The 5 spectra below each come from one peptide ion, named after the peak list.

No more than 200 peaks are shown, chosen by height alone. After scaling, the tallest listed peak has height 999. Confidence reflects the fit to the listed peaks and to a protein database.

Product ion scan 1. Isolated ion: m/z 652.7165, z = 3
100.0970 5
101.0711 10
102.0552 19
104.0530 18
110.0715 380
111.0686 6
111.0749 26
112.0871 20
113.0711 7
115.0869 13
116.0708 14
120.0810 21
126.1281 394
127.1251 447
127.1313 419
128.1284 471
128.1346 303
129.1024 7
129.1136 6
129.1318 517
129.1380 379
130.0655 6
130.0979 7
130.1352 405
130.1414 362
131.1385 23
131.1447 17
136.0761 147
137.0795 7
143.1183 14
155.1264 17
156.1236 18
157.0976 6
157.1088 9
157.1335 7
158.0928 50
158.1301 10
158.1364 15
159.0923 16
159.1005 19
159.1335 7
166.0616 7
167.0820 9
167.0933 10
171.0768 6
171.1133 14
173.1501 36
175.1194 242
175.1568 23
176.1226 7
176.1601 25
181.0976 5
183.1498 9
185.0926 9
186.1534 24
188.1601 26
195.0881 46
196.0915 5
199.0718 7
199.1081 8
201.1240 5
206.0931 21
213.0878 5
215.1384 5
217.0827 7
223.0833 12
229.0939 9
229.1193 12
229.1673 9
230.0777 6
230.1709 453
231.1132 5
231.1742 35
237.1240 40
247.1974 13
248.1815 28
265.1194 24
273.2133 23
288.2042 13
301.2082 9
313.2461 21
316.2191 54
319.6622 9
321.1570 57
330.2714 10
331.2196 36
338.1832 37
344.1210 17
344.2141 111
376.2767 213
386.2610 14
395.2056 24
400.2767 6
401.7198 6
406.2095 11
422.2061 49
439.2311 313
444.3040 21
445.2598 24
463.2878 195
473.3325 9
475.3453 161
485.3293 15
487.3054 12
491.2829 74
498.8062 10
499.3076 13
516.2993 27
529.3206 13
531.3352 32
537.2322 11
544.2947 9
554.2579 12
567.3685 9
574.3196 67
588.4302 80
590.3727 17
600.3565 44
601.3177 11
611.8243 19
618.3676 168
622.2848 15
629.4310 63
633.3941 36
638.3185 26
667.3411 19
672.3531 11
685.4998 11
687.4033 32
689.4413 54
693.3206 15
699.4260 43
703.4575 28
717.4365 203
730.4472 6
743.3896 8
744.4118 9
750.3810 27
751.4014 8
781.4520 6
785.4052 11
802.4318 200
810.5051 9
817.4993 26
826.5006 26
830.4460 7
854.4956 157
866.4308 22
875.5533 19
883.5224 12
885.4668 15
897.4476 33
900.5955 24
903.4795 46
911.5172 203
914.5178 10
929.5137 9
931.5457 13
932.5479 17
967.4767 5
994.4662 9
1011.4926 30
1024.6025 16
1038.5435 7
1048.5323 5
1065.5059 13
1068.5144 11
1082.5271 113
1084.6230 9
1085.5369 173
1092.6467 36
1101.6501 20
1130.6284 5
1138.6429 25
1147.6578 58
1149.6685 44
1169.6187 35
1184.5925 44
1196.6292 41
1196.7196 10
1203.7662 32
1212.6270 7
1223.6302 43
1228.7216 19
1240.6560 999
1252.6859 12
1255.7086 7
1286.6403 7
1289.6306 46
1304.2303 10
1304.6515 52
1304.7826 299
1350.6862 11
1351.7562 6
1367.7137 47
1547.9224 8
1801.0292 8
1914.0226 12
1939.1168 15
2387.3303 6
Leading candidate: [TMT6plex]-TISSVHGLNNDIVK[TMT6plex] at M+1
P(correct): 90%
Other possibilities: nothing close
Stretches of unproven order: none
Peaks accounted for: immonium H = 110.07, immonium H iso1 = 111.07, tag reporter = 126.13, tag reporter = 127.13, tag reporter = 127.13, tag reporter = 128.13, tag reporter = 128.13, tag reporter = 129.13, tag reporter = 129.14, tag reporter = 130.14, tag reporter = 130.14, tag reporter = 131.14, tag reporter = 131.14, whole tag = 230.17, whole tag iso1 = 231.17, b1 = 331.22, NND internal = 344.12, y1 = 376.28, b2 = 444.30, y2 = 475.35, b3 = 531.34, y3 = 588.43, a4 = 590.37, b4-H2O = 600.36, b4 = 618.37, a5 = 689.44, b5-H2O = 699.43, y4 = 703.46, b5 = 717.44, y5 = 817.50, a6 = 826.50, b6 = 854.50, a7 = 883.52, b7 = 911.52, y6-NH3 = 914.52, y6 = 931.55, y6 iso1 = 932.55, b8 = 1024.60, y8-NH3 = 1084.62, y8 = 1101.65, b9 = 1138.64, b10 = 1252.69, b11-NH3 = 1350.69, b11 = 1367.71

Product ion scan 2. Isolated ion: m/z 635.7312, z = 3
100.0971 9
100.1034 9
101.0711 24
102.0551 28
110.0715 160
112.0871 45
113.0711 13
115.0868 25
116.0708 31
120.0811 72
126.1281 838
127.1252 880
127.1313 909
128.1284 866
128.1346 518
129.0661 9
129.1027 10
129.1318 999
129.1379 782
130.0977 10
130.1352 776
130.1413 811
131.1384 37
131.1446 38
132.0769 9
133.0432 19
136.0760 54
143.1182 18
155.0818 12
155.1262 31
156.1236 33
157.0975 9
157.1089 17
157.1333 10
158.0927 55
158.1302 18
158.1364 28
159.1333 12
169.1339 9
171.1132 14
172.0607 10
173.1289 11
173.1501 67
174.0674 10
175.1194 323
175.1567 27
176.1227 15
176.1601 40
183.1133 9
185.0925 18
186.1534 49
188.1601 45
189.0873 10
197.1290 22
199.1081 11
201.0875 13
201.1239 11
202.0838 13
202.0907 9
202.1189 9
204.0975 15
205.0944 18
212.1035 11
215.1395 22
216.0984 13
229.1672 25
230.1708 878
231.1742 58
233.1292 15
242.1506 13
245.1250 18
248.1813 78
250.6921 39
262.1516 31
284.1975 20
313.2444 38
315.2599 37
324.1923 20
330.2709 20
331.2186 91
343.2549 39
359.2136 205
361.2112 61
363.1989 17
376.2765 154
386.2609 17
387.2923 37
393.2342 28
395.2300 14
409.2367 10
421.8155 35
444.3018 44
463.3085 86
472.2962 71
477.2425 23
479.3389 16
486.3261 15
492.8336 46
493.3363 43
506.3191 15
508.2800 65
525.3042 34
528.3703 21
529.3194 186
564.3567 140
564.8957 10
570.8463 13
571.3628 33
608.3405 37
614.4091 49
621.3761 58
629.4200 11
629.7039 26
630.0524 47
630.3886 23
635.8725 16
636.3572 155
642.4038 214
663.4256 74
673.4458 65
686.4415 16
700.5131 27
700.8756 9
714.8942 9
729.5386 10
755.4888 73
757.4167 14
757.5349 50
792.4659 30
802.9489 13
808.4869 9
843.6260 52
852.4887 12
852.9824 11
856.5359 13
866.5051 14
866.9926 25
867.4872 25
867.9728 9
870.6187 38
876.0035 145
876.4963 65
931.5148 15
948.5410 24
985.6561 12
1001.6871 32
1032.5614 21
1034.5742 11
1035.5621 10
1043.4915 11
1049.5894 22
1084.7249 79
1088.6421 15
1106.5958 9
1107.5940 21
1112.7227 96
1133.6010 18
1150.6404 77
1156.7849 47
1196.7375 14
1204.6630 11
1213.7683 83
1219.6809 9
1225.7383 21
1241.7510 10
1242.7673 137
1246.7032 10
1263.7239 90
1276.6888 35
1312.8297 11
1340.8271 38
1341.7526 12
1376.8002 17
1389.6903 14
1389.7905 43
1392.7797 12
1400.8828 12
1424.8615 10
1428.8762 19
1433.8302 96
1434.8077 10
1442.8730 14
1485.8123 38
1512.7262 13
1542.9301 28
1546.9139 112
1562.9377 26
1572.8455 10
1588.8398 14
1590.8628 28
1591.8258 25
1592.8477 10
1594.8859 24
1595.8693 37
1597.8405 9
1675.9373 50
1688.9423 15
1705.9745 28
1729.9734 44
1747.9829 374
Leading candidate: [TMT6plex]-IK[TMT6plex]GLNQEVTSK[TMT6plex] at M+1
P(correct): 90%
Other possibilities: nothing close
Organism: Homo sapiens; Stretches of unproven order: none
Peaks accounted for: immonium Q = 101.07, immonium E = 102.06, tag reporter = 126.13, tag reporter = 127.13, tag reporter = 127.13, tag reporter = 128.13, tag reporter = 128.13, tag reporter = 129.13, tag reporter = 129.14, tag reporter = 130.14, tag reporter = 130.14, tag reporter = 131.14, tag reporter = 131.14, whole tag = 230.17, whole tag iso1 = 231.17, a1 = 315.26, b1 = 343.25, y1 = 376.28, y2 = 463.31, b5^2 = 492.83, b5^2 iso1 = 493.34, y3 = 564.36, y4 = 663.43, b2 = 700.51, a3 = 729.54, b3 = 757.53, y5 = 792.47, b4 = 870.62, y7 = 1034.57, a6 = 1084.72, b6 = 1112.72, a8 = 1312.83, b8 = 1340.83, b9-NH3 = 1424.86

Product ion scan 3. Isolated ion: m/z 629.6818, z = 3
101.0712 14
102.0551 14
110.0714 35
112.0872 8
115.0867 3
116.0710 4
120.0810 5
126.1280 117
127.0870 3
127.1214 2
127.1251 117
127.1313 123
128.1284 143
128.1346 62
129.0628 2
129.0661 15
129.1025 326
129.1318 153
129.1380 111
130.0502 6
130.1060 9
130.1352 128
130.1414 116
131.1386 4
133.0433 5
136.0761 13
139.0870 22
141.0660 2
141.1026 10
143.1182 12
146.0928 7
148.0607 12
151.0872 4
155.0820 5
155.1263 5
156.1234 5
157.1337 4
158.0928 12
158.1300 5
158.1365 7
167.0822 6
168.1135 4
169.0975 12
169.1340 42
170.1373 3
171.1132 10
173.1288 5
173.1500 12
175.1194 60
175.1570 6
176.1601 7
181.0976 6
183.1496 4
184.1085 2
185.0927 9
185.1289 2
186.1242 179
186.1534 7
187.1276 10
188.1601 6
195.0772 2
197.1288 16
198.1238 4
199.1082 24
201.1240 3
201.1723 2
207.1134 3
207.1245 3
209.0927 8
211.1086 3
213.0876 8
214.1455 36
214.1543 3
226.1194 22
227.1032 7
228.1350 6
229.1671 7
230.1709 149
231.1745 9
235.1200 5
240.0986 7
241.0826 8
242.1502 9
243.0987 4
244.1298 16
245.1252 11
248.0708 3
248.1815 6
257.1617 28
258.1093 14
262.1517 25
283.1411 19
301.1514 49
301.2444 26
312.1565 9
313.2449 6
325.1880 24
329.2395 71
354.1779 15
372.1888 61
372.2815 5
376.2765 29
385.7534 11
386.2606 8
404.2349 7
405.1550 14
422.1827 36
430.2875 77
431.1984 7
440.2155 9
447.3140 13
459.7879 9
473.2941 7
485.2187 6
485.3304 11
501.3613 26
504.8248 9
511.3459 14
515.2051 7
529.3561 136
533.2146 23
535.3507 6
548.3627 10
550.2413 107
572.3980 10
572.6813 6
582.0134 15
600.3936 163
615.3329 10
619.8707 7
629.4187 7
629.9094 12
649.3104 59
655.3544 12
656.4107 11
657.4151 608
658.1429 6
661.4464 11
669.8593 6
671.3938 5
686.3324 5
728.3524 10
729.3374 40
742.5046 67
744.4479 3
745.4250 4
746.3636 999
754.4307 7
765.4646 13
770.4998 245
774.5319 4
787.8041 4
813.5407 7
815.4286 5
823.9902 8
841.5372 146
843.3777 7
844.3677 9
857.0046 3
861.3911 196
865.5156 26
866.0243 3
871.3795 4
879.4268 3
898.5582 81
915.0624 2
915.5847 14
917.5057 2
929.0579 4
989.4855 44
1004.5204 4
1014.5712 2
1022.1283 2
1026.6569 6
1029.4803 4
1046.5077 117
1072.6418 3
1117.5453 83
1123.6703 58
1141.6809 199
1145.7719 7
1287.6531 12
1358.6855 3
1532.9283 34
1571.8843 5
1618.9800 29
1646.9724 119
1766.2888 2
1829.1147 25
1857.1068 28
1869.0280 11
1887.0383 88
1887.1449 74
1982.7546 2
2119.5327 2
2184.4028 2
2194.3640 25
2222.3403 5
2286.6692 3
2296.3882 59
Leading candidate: VTVAGLAGK[TMT6plex]DPVQC[Carbamidomethyl]SR
P(correct): 90%
Other possibilities: nothing close
Organism: Homo sapiens; Stretches of unproven order: V1-T2, V3-K9
Peaks accounted for: immonium Q = 101.07, immonium R-NH3 = 112.09, tag reporter = 126.13, tag reporter = 127.12, tag reporter = 127.13, tag reporter = 127.13, tag reporter = 128.13, tag reporter = 128.13, tag reporter = 129.13, tag reporter = 129.14, tag reporter = 130.14, tag reporter = 130.14, tag reporter = 131.14, immonium C(cam) = 133.04, y1-NH3 = 158.09, a2 = 173.13, y1 = 175.12, b2 = 201.12, VAG internal = 228.14, whole tag = 230.17, whole tag iso1 = 231.17, AGL internal = 242.15, y2-NH3 = 245.13, y2 = 262.15, DPV internal = 312.16, PVQ internal = 325.19, y3-NH3 = 405.16, y3 = 422.18, y7^2 = 431.20, DPVQ internal = 440.22, PVQC[Carbamidomethyl] internal = 485.22, b9-H2O^2 = 504.82, y4-NH3 = 533.21, y4 = 550.24, b11^2 = 619.87, y5 = 649.31, y6-H2O = 728.35, y6-NH3 = 729.34, y6 = 746.36, y7-H2O = 843.38, y7-NH3 = 844.37, y7 = 861.39, b9 = 1026.66, b10-H2O = 1123.67, b10 = 1141.68, precursor = 1887.04

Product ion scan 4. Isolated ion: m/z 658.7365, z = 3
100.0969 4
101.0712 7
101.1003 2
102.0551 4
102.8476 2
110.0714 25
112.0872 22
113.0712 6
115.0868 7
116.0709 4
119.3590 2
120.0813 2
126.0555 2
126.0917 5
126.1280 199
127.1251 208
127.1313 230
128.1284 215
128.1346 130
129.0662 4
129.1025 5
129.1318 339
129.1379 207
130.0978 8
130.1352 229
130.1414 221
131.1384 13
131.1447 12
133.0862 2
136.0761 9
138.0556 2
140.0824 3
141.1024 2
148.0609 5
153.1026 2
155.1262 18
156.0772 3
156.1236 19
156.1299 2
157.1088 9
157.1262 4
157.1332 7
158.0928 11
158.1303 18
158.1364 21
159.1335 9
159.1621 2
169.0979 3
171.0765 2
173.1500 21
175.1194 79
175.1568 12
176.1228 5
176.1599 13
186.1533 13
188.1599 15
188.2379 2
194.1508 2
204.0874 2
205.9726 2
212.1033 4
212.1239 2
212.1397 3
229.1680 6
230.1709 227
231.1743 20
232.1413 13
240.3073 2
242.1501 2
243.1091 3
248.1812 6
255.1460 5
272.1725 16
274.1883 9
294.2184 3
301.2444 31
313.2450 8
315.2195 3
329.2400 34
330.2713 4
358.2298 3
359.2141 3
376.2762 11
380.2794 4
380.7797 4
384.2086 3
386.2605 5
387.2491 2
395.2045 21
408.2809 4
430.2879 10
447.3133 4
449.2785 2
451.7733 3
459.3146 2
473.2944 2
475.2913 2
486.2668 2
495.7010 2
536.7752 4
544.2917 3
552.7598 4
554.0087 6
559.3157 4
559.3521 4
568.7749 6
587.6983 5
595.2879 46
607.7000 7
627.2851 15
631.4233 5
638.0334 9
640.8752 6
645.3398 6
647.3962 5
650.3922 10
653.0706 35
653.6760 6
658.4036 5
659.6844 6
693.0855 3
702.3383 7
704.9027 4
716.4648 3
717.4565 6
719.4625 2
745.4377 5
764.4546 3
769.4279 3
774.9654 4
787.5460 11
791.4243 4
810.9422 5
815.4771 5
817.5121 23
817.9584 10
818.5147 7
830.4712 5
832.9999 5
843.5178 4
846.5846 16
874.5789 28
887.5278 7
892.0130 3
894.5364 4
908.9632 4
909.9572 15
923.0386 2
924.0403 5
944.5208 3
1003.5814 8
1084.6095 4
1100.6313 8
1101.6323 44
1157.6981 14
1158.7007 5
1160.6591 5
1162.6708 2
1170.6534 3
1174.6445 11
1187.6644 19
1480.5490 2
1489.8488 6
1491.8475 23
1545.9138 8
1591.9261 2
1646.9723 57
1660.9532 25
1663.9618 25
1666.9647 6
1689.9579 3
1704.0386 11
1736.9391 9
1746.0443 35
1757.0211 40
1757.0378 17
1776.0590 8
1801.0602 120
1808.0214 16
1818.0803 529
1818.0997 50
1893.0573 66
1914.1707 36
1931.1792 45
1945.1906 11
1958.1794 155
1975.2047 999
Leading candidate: [TMT6plex]-VTK[TMT6plex]SPGETSK[TMT6plex]PR
P(correct): 90%
Other possibilities: nothing close
Organism: Homo sapiens; Stretches of unproven order: G6-E7
Peaks accounted for: immonium E = 102.06, immonium R-NH3 = 112.09, tag reporter = 126.13, tag reporter = 127.13, tag reporter = 127.13, tag reporter = 128.13, tag reporter = 128.13, tag reporter = 129.13, tag reporter = 129.14, tag reporter = 130.14, tag reporter = 130.14, tag reporter = 131.14, tag reporter = 131.14, y1-H2O = 157.11, y1-NH3 = 158.09, y1 = 175.12, y1 iso1 = 176.12, whole tag = 230.17, whole tag iso1 = 231.17, y2-NH3 = 255.15, y2 = 272.17, a1 = 301.24, y3^2 = 315.22, b1 = 329.24, b2 = 430.29, y4 = 716.46, y10-NH3^2 = 764.45, b3 = 787.55, y5 = 817.51, y5 iso1 = 818.51, a4 = 846.58, b4 = 874.58, y7 = 1003.58, y8 = 1100.63, b7 = 1157.70, b7 iso1 = 1158.70, y9 = 1187.66

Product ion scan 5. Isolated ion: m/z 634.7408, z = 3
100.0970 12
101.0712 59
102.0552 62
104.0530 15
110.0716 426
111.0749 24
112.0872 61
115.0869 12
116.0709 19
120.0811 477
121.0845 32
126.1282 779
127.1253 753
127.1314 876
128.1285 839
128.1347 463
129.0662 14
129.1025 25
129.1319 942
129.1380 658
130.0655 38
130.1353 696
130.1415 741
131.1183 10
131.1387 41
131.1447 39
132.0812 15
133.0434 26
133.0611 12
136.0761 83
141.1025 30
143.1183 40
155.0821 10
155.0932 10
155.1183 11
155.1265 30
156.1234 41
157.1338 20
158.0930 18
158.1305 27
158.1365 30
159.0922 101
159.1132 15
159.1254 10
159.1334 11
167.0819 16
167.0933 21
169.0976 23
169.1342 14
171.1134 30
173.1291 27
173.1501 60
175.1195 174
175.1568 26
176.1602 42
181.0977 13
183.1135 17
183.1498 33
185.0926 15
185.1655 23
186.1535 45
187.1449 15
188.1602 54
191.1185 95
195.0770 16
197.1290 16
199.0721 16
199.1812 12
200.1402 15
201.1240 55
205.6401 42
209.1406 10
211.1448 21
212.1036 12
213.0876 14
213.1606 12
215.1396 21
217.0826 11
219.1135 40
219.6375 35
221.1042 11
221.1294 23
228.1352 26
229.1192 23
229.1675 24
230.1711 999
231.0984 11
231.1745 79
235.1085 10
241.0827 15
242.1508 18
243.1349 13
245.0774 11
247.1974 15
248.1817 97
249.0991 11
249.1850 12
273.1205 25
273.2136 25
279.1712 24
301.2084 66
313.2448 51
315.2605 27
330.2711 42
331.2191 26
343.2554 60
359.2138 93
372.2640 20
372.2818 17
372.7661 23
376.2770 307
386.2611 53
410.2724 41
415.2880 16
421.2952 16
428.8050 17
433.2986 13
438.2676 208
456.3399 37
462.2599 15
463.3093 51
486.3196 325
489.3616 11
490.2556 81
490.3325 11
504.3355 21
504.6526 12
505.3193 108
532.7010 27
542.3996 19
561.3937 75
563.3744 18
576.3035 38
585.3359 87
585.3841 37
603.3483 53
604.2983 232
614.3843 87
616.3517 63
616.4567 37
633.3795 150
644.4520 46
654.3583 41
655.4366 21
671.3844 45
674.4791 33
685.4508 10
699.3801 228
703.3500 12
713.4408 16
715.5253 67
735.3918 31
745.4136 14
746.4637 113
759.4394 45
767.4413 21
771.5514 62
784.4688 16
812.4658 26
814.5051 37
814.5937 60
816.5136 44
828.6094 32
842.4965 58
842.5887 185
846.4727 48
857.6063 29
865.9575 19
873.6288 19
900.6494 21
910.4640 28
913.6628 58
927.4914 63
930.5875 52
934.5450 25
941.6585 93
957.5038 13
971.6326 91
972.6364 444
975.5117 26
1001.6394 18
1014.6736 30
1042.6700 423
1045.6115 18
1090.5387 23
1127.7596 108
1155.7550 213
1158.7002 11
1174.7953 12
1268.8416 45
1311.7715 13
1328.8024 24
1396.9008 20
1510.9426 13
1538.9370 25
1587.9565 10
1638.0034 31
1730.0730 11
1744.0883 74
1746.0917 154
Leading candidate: [TMT6plex]-GK[TMT6plex]VLDAIIQEK[TMT6plex] at M+1
P(correct): 99%
Other possibilities: nothing close
Organism: Homo sapiens; Stretches of unproven order: G1-K2
Peaks accounted for: immonium Q = 101.07, immonium E = 102.06, tag reporter = 126.13, tag reporter = 127.13, tag reporter = 127.13, tag reporter = 128.13, tag reporter = 128.13, tag reporter = 129.13, tag reporter = 129.14, tag reporter = 130.14, tag reporter = 130.14, tag reporter = 131.14, tag reporter = 131.14, whole tag = 230.17, whole tag iso1 = 231.17, b3^2 = 372.26, b3^2 iso1 = 372.77, y1 = 376.28, b4^2 = 428.81, b5^2 = 486.32, y2 = 505.32, y3-NH3 = 616.35, a2 = 616.46, b2 = 644.45, K[TMT6plex]VLD internal = 685.45, a3 = 715.53, y4 = 746.46, y6 = 930.59, b5 = 971.63, b5 iso1 = 972.64, a6 = 1014.67, b6 = 1042.67, y7 = 1045.61, a7 = 1127.76, b7 = 1155.76, y8 = 1158.70, b8 = 1268.84, b9 = 1396.90

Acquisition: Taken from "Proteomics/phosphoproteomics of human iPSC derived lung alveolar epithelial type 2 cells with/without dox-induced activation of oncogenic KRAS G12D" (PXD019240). organism=Homo sapiens. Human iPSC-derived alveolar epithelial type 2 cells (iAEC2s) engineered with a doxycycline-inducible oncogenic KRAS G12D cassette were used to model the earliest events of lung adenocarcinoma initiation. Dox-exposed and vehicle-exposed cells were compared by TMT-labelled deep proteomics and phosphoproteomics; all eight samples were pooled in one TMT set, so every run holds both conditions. Digestion: trypsin. The measurements were made on Q Exactive HF-X. Charge deconvolution was applied to those fragments whose charge was readable.